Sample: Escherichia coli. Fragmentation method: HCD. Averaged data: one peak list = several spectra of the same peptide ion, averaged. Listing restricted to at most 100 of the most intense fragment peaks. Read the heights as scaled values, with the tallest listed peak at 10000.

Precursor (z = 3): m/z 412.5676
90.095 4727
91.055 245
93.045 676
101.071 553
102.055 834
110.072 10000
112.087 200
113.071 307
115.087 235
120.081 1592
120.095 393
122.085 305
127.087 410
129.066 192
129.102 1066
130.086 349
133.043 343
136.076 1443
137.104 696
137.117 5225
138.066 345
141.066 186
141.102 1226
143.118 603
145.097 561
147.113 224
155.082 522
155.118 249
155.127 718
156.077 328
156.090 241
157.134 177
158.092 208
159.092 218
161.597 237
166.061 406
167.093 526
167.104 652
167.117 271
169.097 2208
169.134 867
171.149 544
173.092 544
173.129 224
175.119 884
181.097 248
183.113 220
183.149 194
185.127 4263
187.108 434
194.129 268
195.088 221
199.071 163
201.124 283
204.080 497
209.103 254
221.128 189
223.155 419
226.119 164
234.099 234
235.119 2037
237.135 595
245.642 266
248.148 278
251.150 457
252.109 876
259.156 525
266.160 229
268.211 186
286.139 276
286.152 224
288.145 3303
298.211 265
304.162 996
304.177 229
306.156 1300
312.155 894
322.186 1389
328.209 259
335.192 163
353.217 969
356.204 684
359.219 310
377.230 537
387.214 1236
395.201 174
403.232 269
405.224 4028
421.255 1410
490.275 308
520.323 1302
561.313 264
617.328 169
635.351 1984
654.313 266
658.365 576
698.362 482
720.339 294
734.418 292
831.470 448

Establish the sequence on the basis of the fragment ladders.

Given a precursor m/z of 412.5676 and a charge of 3+, the neutral mass equals 1234.681 Da.

y series, C-terminal residue first, counted from water plus a proton (19.018):
y1 185.127: +166.109 = R(+10.01)
y2 322.186: +137.059 = H
y3 421.255: +99.069 = V
y4 520.323: +99.068 = V
y5 635.351: +115.028 = D
y6 734.418: +99.067 = V
y7 831.470: +97.052 = P
End of the y ladder to MH+: 404.22 = a gap, left open

b series | from N-terminus | start H+ (1.007):
b2 235.119: +234.112 = perhaps A + Y, or F + S, or H + P (order unknown)
b3 306.156: +71.037 = A
b4 405.224: +99.068 = V

These singly charged ions give only part of the sequence: [234.112 Da]AVPVDVVHR[Label:13C(6)15N(4)].

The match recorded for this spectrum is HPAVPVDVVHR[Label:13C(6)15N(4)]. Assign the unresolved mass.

HP accounts for the 234.112 gap (calc. 234.112).
Total: 1234.681 Da calculated, 1234.681 Da from the precursor.

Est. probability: 99%
Fragment assignments: 110.072 is imm(H); 141.102 is int PA-CO; 161.597 is y2^2+; 167.117 is y1-H2O; 169.097 is int PA; 185.127 is y1; 235.119 is b2; 237.135 is int VH; 288.145 is b3-H2O; 304.177 is y2-H2O; 306.156 is b3; 312.155 is int PVD; 322.186 is y2; 377.230 is a4; 387.214 is b4-H2O; 405.224 is b4; 421.255 is y3; 520.323 is y4; 635.351 is y5; 698.362 is b7-H2O; 734.418 is y6; 831.470 is y7